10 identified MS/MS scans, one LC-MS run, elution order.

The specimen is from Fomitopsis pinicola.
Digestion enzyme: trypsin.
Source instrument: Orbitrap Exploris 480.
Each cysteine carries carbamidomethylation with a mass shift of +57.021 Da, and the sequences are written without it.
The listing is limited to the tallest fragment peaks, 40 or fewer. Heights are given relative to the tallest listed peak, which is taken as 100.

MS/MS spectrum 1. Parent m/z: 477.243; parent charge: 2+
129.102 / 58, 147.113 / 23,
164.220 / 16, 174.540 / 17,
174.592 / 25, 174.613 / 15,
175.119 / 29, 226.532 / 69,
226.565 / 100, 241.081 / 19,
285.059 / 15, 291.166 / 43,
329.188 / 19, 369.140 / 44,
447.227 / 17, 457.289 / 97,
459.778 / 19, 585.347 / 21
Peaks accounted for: 129.10 [y1-18], 147.11 [y1], 241.08 [b2], 369.14 [b3], 457.29 [y4], 585.35 [y5]
Sequences that fit: {"[-17.0265]-QEQQPGRK": "95%"}
Chemical formula: C39H64N14O14; Intensity explained: 41%; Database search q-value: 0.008

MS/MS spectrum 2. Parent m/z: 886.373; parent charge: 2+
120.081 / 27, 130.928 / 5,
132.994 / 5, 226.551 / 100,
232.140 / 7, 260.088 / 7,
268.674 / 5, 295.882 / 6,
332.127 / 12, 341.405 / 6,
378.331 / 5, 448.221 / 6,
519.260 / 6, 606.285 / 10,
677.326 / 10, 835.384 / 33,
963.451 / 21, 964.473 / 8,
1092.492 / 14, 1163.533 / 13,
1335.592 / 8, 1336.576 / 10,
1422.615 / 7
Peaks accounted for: 120.08 [F immonium], 232.14 [y2], 260.09 [int SGD], 332.13 [b3-18], 448.22 [y4], 519.26 [y5], 606.29 [y6], 677.33 [y7], 835.38 [y9], 963.45 [y10], 1092.49 [y11], 1163.53 [y12], 1335.59 [y14], 1422.62 [y15]
Sequences that fit: {"DSFSGDAEQGTASASEGR": "99%"}
Chemical formula: C69H106N22O33; Intensity explained: 55%; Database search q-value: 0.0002

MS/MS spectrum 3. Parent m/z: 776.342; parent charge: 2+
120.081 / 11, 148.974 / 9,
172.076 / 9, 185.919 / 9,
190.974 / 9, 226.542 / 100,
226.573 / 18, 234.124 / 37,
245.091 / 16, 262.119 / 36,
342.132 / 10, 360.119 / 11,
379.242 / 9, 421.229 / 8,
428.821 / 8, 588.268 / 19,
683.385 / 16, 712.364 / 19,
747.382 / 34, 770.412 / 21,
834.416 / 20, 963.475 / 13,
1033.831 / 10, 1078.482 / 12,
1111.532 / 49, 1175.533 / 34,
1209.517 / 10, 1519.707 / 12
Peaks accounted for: 120.08 [F immonium], 234.12 [a2], 245.09 [b2-17], 262.12 [b2], 342.13 [int PDE], 360.12 [b3-17], 588.27 [y11^2], 683.39 [y7-64], 747.38 [y7], 770.41 [y8-64], 834.42 [y8], 1078.48 [y10], 1111.53 [y11-64], 1175.53 [y11]
Sequences that fit: {"NFDPDESPSGM[+15.9949]LAR": "90%"}
Chemical formula: C64H98N18O25S; Intensity explained: 57%; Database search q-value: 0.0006

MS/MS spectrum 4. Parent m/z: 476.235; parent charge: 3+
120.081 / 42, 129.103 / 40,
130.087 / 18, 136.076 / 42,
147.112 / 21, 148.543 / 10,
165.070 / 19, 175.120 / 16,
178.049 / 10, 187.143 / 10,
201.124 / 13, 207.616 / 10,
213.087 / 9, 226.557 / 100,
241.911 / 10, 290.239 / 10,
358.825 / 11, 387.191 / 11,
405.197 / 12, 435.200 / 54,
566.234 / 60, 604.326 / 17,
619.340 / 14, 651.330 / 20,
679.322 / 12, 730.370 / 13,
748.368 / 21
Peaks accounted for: 129.10 [y1-18], 130.09 [y1-17], 136.08 [Y immonium], 147.11 [y1], 387.19 [y3-18], 405.20 [y3], 435.20 [b3], 566.23 [b4], 619.34 [y5], 651.33 [a5], 679.32 [b5], 730.37 [y6-18], 748.37 [y6]
Sequences that fit: {"RYDMIETLEEK": "99%"}
Chemical formula: C61H99N15O22S; Intensity explained: 54%; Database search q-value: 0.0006

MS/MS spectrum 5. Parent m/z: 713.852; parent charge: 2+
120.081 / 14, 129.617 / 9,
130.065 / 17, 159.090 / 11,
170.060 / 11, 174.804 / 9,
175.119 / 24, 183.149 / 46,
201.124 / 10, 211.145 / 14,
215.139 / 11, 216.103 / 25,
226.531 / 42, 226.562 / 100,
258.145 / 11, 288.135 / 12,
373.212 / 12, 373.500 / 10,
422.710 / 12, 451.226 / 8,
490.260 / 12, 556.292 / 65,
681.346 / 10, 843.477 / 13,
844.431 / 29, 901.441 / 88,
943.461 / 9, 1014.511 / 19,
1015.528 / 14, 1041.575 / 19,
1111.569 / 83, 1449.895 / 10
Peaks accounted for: 159.09 [W immonium], 175.12 [y1], 183.15 [int PL-28], 201.12 [int VT], 211.15 [int PL], 288.14 [a2], 422.71 [y7^2], 451.23 [y8^2], 490.26 [y4], 556.29 [y10^2], 844.43 [y7], 901.44 [y8], 1014.51 [y9], 1111.57 [y10]
Sequences that fit: {"WEPLGPQEVTDR": "99%"}
Chemical formula: C63H95N17O21; Intensity explained: 56%; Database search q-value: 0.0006

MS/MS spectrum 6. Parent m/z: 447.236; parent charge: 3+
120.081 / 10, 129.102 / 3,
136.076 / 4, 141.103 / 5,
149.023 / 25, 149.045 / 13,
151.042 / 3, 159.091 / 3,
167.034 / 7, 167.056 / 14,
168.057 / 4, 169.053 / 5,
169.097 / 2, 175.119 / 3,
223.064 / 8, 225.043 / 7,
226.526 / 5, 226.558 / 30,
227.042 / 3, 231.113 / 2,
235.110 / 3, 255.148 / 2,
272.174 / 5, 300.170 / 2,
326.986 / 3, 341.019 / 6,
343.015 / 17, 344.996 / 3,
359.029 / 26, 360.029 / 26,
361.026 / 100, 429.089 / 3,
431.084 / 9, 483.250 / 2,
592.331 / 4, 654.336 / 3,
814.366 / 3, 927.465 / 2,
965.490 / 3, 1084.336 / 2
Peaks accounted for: 159.09 [W immonium], 175.12 [y1], 272.17 [a2], 300.17 [b2], 654.34 [y5], 814.37 [y6]
Sequences that fit: {"LWLICHNLDR": "90%"}
Chemical formula: C60H94N18O15S; Intensity explained: 5%; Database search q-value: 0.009

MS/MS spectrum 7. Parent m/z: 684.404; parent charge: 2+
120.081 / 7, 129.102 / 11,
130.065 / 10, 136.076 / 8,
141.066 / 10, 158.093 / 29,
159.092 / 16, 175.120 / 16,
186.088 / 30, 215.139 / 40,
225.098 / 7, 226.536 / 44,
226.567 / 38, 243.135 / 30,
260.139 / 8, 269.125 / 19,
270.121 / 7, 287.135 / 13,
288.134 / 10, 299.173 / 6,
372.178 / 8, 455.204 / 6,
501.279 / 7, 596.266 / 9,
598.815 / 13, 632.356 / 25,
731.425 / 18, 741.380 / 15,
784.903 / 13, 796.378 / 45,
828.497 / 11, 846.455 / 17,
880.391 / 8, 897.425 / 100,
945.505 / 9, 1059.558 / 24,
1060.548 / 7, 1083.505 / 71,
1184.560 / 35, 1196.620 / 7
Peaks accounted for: 158.09 [y1-17], 175.12 [y1], 299.17 [b3], 501.28 [y4], 828.50 [y7]
Sequences that fit: {"LNAQLTLLTQPR": "90%"}
Chemical formula: C60H106N18O18; Intensity explained: 8%; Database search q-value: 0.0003
Likely interfering peptide: NATWTLSNFCR (2+, m/z 685.32): 186.09 [b2], 287.14 [b3], 796.38 [y6], 897.43 [y7], 1083.51 [y8], 1184.56 [y9]

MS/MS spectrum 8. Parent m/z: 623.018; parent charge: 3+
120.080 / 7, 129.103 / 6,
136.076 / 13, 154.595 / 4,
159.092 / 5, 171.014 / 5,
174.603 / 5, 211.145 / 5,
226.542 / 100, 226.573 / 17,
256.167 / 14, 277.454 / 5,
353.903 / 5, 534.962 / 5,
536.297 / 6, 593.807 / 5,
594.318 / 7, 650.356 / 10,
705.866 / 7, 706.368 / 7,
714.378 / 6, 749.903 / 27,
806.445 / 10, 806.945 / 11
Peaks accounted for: 256.17 [b3], 536.30 [y9^2], 593.81 [y10^2], 650.36 [y11^2], 705.87 [y12-17^2], 706.37 [y12-17^2 iso1], 714.38 [y12^2], 749.90 [y13^2], 806.45 [y14^2], 806.95 [y14^2 iso1]
Sequences that fit: {"AALLAQLDALDIDRVNR": "90%"}
Chemical formula: C80H139N25O26; Intensity explained: 35%; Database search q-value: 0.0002

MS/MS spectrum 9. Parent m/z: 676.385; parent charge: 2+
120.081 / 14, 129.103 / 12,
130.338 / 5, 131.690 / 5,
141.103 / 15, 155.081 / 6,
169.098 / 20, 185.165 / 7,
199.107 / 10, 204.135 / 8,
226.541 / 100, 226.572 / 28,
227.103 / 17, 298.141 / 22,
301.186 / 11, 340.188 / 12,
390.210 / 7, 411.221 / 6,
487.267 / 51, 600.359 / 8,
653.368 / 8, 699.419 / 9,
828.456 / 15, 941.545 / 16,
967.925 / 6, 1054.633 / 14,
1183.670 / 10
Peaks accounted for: 129.10 [y1-18], 141.10 [a2], 169.10 [b2], 199.11 [int PE-28], 204.14 [y2], 227.10 [int PE], 298.14 [b3], 340.19 [int PEL], 390.21 [y3], 411.22 [b4], 487.27 [y4], 600.36 [y5], 699.42 [y6], 828.46 [y7], 941.55 [y8], 1054.63 [y9], 1183.67 [y10]
Sequences that fit: {"APELLEVLPWGK": "99%"}
Chemical formula: C65H102N14O17; Intensity explained: 57%; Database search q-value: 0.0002

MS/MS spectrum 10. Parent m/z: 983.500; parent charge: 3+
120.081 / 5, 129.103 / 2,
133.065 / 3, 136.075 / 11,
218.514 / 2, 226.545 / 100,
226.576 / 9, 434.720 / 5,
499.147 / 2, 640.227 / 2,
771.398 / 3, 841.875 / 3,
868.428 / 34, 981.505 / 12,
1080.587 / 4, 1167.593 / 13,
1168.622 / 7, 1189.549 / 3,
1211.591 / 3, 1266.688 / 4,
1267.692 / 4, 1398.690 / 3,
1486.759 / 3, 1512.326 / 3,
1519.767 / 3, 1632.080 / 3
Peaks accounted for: 120.08 [F immonium], 136.08 [Y immonium], 434.72 [y8^2], 868.43 [y8], 981.51 [y9], 1080.59 [y10], 1167.59 [y11], 1211.59 [b11-17], 1266.69 [y12], 1267.69 [y12 iso1], 1486.76 [y14], 1519.77 [b14]
Sequences that fit: {"MSNILDKPLESSFGYVSVLPGAFSAYR": "90%"}
Chemical formula: C135H206N32O40S; Intensity explained: 41%; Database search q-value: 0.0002